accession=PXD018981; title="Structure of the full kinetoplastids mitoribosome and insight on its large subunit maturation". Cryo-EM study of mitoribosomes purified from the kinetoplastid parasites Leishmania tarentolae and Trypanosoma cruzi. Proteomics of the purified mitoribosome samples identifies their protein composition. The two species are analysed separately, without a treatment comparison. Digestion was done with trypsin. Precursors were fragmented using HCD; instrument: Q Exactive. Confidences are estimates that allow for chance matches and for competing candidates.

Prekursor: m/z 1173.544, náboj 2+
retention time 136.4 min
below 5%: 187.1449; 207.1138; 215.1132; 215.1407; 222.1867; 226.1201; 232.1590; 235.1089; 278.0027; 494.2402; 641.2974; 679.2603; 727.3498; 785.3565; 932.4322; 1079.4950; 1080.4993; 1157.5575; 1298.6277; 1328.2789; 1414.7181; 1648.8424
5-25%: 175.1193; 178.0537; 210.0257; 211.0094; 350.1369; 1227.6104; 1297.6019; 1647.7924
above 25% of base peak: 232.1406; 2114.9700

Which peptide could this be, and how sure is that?
LTPSSEYDRAFFFGSFFN[Deamidated]GR
How sure: 0.99

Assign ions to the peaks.
y1 175.12 | a2 187.14 | internal SF-CO 207.11 | y2-NH3 215.11 | b2 215.14 | y2 232.14 | internal SF 235.11 | y4 494.24 | y5 641.30 | internal PSSEYD 679.26 | y12++ 727.35 | y7 785.36 | y8 932.43 | y9 1079.50 | y9 isotope 1080.50 | y11 1297.60 | b18 2114.97

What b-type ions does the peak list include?
b2 and b18.

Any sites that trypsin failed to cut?
1, C-terminal to R9.